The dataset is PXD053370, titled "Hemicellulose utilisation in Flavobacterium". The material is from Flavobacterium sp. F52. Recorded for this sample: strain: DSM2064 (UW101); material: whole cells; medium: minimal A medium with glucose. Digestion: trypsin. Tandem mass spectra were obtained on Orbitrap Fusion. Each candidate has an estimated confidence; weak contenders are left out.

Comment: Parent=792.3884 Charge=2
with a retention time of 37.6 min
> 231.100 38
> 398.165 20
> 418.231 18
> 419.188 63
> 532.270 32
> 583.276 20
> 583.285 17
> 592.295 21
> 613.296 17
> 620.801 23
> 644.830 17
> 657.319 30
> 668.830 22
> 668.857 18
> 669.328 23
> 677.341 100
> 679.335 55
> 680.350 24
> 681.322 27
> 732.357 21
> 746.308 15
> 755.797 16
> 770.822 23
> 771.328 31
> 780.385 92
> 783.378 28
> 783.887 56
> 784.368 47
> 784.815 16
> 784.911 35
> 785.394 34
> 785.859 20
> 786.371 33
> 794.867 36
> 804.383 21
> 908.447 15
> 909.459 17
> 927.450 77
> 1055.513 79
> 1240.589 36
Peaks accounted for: 419.19 = y3, 532.27 = y4, 679.34 = y5, 780.39 = y6, 927.45 = y7, 1055.51 = y8, 592.30 = y9++, 1240.59 = y10, 620.80 = y10++, 677.34 = y11++, 231.10 = b2, 657.32 = b6, 804.38 = b7, 583.29 = y9-H2O++, 668.83 = y11-NH3++, 786.37 = b7-H2O, 783.38 = precursor-H2O++, 669.33 = y11-NH3++ iso1
Putative IDs:
  TEIGQQFTFIEDR, 99%
Molecular formula: C70H106N18O24; Matched intensity: 59%; Bonds covered: 9 of 12; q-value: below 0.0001; Neutral mass: 1582.762 Da